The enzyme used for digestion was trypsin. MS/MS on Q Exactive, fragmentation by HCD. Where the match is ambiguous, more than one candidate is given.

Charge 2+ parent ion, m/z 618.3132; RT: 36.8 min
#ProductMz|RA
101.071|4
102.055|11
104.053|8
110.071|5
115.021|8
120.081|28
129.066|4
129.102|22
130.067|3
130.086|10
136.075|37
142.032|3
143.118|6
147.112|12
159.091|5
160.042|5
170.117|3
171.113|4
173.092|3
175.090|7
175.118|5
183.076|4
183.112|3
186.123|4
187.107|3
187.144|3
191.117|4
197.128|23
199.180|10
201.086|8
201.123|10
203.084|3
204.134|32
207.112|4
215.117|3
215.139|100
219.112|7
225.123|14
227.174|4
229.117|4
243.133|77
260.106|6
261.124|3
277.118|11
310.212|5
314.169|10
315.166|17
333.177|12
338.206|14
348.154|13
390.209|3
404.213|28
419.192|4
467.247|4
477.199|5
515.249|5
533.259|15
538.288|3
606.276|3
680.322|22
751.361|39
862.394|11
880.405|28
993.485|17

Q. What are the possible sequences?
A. ELLEAFEAEGK - secure, 99%

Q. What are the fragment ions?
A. a2+ at 215.139, b2+ at 243.133, y7+ at 751.361, y2+ at 204.134, imm. F at 120.081, y4+ at 404.213, y8+ at 880.405, y1-H2O+ at 129.102, y6+ at 680.322, y3-H2O+ at 315.166, y9+ at 993.485, y5+ at 533.259, b3-H2O+ at 338.206, b2-H2O+ at 225.123, int. EAF at 348.154, y1+ at 147.112, y3+ at 333.177, a1+ at 102.055, y8-H2O+ at 862.394, int. FE at 277.118, int. LEA at 314.169, int. LL-CO at 199.180, y1-NH3+ at 130.086, int. EA at 201.086, int. AF at 219.112, int. EAFE at 477.199, y5-H2O+ at 515.249, int. EA-H2O at 183.076, int. AF-CO at 191.117, y2-H2O+ at 186.123, b4-H2O+ at 467.247, int. AFEA at 419.192, int. LL at 227.174, int. EA-CO at 173.092, y2-NH3+ at 187.107, b5-H2O+ at 538.288

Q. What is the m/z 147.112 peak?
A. At m/z 147.112: y1+, corresponding to the last residue (K), charge 1+.

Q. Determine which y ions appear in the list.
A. y1, y2, y3, y4, y5, y6, y7, y8 and y9.